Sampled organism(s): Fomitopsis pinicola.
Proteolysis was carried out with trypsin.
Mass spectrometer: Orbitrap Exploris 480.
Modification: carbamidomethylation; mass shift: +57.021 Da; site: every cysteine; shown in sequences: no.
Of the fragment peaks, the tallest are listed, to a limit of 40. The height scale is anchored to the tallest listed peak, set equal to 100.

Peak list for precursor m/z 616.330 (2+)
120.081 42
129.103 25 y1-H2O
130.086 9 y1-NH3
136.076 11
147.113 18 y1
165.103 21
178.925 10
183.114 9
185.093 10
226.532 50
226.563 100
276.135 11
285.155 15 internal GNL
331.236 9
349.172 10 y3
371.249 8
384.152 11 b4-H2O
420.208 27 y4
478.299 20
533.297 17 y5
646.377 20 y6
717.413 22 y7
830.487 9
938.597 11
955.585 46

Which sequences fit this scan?
1) ETGNLALIASDK, probability 99%

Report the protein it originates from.
Aldehyde dehydrogenase (FOMPIDRAFT_1033370, S8DP86, Fomitopsis schrenkii), residues 289 to 300.

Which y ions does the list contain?
y1, y3, y4, y5, y6 and y7.

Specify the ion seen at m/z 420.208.
Peak at m/z 420.208, assigned y4: the last 4 residues (ASDK), charge 1+.